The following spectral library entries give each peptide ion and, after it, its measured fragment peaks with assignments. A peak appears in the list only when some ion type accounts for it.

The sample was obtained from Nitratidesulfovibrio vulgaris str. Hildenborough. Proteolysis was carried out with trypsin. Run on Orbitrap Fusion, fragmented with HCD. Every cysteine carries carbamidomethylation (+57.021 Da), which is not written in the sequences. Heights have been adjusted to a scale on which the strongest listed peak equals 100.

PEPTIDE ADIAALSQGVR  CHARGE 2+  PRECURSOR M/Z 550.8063
157.134, 5 [IA-CO internal]; 175.120, 16 [y1];
185.129, 14 [IA internal]; 256.167, 17 [IAA internal];
300.157, 36 [b3]; 371.195, 14 [b4];
414.237, 7 [a5]; 442.230, 9 [b5];
459.271, 9 [y4]; 546.302, 66 [y5];
659.386, 71 [y6]; 730.424, 100 [y7];
801.460, 72 [y8]; 914.548, 6 [y9]
ID confidence: 0.99

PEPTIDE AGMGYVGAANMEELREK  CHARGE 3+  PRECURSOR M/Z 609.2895
104.053, 77 [imm(M)]; 129.103, 24 [y1-H2O];
130.087, 15 [y1-NH3]; 136.076, 94 [imm(Y)];
147.113, 28 [y1]; 193.098, 21 [GY-CO internal];
221.093, 17 [GY internal]; 228.135, 21 [VGA internal];
560.280, 27 [y9++]; 595.798, 20 [y10++];
624.309, 100 [y11++]; 673.844, 60 [y12++];
674.390, 18 [y5]; 783.888, 39 [y14++];
803.424, 37 [y6]; 934.473, 29 [y7];
1048.512, 42 [y8]; 1119.546, 35 [y9];
1247.608, 55 [y11]
ID confidence: 0.99

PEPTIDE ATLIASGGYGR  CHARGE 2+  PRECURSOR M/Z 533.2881
136.076, 23 [imm(Y)]; 145.098, 8 [a2];
155.082, 7 [b2-H2O]; 173.093, 10 [b2];
175.120, 8 [y1]; 185.129, 4 [IA internal];
199.182, 13 [LI-CO internal]; 227.176, 5 [LI internal];
268.167, 49 [b3-H2O]; 286.178, 9 [b3];
399.261, 2 [b4]; 452.227, 5 [y4];
509.249, 18 [y5]; 596.282, 50 [y6];
649.307, 5 [y7-H2O]; 667.319, 100 [y7];
780.403, 43 [y8]; 893.490, 18 [y9]
ID confidence: 0.99